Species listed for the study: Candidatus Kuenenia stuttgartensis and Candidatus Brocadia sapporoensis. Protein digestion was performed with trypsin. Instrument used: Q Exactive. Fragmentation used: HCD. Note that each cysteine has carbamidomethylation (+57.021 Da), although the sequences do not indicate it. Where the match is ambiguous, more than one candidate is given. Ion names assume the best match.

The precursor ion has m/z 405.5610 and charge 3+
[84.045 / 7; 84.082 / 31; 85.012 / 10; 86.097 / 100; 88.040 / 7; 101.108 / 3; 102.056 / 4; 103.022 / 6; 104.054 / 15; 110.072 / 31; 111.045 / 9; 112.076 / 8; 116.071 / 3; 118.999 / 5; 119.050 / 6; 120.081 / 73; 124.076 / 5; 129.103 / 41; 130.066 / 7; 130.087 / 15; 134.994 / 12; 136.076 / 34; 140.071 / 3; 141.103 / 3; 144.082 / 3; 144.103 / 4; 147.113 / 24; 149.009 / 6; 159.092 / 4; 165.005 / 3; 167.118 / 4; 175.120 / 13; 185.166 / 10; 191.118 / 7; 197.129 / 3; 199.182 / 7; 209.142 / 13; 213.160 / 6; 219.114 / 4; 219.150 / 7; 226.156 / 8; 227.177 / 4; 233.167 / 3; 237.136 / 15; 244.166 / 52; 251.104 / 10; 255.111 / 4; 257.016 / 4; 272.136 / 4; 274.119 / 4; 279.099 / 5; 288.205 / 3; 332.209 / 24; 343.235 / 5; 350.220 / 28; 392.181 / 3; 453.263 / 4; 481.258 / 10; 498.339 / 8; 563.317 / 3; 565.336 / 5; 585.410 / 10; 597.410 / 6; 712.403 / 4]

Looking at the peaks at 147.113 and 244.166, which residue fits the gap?
For a gap of 97.053, the match is proline (P), with residue mass 97.053.

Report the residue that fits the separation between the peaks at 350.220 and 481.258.
That is a gap of 131.038, so it matches methionine (M) (residue mass 131.040).

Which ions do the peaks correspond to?
147.11 = y1 | 244.17 = y2 | 343.24 = y3 | 237.14 = b2 | 350.22 = b3 | 481.26 = b4 | 129.10 = y1-H2O | 130.09 = y1-NH3 | 226.16 = y2-H2O | 332.21 = b3-H2O | 209.14 = a2 | 453.26 = a4 | 185.17 = int. VL-CO | 197.13 = int. VP | 213.16 = int. VL | 251.10 = int. DY-CO | 279.10 = int. DY | 392.18 = int. LDY | 84.08 = K-NH3 immonium | 86.10 = L/I immonium | 88.04 = D immonium | 101.11 = K immonium | 104.05 = M immonium | 110.07 = H immonium | 136.08 = Y immonium

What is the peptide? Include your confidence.
HVLMLDYVPK - secure

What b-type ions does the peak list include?
b2, b3 and b4.

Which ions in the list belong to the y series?
y1, y2 and y3.